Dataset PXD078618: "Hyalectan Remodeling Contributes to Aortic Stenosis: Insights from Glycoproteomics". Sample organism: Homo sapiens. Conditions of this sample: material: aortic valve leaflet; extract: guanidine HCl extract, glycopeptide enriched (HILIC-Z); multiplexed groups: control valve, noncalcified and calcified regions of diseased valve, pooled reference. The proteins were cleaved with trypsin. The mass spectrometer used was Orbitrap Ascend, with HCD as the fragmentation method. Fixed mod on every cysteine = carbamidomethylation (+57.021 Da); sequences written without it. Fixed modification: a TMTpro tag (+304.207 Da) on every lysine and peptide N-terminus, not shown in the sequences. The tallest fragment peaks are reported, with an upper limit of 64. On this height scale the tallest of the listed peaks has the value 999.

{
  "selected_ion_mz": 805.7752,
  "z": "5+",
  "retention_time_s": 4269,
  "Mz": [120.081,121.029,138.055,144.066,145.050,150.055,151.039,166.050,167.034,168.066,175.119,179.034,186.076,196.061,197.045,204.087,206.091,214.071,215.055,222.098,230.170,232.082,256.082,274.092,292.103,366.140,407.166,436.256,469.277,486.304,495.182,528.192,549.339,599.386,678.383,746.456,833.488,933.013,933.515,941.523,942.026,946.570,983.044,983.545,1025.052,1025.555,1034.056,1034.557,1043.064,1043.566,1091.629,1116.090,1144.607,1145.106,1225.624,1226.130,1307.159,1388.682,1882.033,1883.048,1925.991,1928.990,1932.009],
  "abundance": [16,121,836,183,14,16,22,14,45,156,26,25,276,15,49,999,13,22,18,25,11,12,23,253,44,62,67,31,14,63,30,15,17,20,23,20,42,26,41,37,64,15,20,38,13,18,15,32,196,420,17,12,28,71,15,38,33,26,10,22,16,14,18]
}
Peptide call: MIEN(+2141.79)GSLSFLPTLR via the M+1 peak [probable]
Mods: an N-glycan of composition HexNAc6Hex3Fuc1NeuAc1 on N4; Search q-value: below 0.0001; Protein: Biglycan (BGN, P21810); Measured neutral mass: 4023.840 Da (M+1 peak)
Ions assigned: imm F (120.08), HexNAc fragment (138.06), HexNAc fragment (144.07), HexNAc-2H2O (168.07), y1+ (175.12), HexNAc-H2O (186.08), HexNAc (204.09), NeuAc-H2O (274.09), NeuAc (292.10), HexHexNAc (366.14), b1+ (436.26), y4-NH3+ (469.28), y4+ (486.30), Hex2HexNAc (528.19), b2+ (549.34), y5+ (599.39), b3+ (678.38), y6+ (746.46), y7+ (833.49), Y0++ (941.52), Y0++ isotope (942.03), y8+ (946.57), Y1++ (1043.06), Y1++ isotope (1043.57), Y1+Fuc++ (1116.09), Y2++ (1144.61), Y2++ isotope (1145.11), Y3++ (1225.62), Y3++ isotope (1226.13), Y0+ (1882.03), Y0+ isotope (1883.05)